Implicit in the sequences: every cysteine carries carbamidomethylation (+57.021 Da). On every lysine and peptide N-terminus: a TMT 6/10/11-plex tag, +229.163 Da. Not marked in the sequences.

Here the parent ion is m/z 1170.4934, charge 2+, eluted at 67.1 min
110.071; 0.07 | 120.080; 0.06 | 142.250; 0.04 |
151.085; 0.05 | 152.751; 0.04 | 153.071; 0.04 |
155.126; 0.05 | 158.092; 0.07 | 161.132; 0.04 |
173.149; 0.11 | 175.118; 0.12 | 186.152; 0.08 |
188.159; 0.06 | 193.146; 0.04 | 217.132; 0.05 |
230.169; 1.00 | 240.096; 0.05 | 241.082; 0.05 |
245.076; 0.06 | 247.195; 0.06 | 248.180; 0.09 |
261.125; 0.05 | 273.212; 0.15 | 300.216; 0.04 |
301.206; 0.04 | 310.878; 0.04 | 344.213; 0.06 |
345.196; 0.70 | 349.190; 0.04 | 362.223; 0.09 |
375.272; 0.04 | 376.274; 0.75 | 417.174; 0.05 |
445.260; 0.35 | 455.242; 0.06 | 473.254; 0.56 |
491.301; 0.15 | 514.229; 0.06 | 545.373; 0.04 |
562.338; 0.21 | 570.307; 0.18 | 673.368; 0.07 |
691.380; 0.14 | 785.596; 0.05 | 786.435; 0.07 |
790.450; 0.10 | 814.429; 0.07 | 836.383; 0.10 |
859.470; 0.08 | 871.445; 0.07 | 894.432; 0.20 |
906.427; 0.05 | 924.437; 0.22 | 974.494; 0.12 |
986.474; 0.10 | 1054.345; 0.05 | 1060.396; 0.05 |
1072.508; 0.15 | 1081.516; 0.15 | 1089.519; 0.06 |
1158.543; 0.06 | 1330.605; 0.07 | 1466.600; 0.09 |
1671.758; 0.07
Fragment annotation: immonium F at 120.080 | tag ion at 230.169 | b1 at 345.196 | y1 at 376.274 | internal PFGD at 417.174 | a2 at 445.260 | b2-H2O at 455.242 | b2 at 473.254 | y2 at 491.301 | internal PPFGD at 514.229 | y3 at 562.338 | b3 at 570.307 | y4-H2O at 673.368 | y4 at 691.380 | a5 at 786.435 | y5 at 790.450 | b5 at 814.429 | y6-H3PO4 at 859.470 | b6 at 871.445 | y7-H3PO4 at 974.494 | b7 at 986.474 | y8-H3PO4 at 1089.519
Proposed sequence: DQPPFGDS(+79.97)DDS(+79.97)VEADK
Assignment confidence: very high
Modified residues: phosphorylation on S8 and phosphorylation on S11 | Precursor error: +3.1 ppm | Share of listed intensity explained: 62% | Backbone bonds with an ion: 11 of 15 | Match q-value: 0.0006 | From protein: Mediator of DNA damage checkpoint protein 1 (MDC1, Q14676) | Residues: 488-503 | Species: Homo sapiens | Neutral mass: 2338.972 Da

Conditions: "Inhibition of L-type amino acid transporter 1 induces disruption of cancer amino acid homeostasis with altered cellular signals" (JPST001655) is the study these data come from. The sample was obtained from Homo sapiens. Sample details: material: biliary tract cancer cells; strain: KKU-100; time: 15 min; extract: Fe(III)-IMAC phosphopeptide enrichment. The proteins were cleaved with trypsin. Instrument | Q Exactive.